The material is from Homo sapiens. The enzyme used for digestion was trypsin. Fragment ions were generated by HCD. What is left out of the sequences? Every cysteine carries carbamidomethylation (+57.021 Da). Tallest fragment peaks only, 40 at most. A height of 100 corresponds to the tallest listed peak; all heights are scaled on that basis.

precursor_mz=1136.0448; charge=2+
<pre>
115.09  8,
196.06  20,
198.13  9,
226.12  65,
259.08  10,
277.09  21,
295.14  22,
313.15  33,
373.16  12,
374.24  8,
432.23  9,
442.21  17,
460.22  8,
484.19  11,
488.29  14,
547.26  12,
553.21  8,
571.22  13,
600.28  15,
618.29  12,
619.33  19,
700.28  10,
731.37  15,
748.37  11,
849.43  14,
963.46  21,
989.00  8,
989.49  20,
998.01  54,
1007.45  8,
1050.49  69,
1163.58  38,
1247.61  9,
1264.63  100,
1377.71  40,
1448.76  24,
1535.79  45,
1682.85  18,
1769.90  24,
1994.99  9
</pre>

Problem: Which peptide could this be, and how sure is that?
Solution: EM[Oxidation]PQSFSAITLSNTEMNNIK
Reliability: confident, 99%

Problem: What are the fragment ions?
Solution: 198.13 int(PQ-CO), 226.12 int(PQ), 259.08 b2-H2O, 277.09 b2, 295.14 int(PQS-H2O), 313.15 int(PQS), 373.16 int(M[Oxidation]PQ), 374.24 y3, 460.22 int(PQSF), 484.19 b4-H2O, 488.29 y4, 547.26 int(PQSFS), 571.22 b5-H2O, 618.29 int(PQSFSA), 619.33 y5, 748.37 y6, 849.43 y7, 963.46 y8, 989.00 y18-H2O++, 989.49 y18-NH3++, 998.01 y18++, 1007.45 b9, 1050.49 y9, 1163.58 y10, 1247.61 y11-NH3, 1264.63 y11, 1377.71 y12, 1448.76 y13, 1535.79 y14, 1682.85 y15, 1769.90 y16, 1994.99 y18

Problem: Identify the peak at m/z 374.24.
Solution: Ion: y3. m/z: 374.24. Corresponds to the last 3 residues (NIK), charge 1+.

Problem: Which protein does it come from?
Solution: Aprataxin and PNK-like factor (APLF, Q8IW19), residues 269 to 288.

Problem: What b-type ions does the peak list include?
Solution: b2 and b9.

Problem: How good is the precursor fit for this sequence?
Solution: Taking 1136.0352 as the calculated m/z, the error equals +8.4 ppm.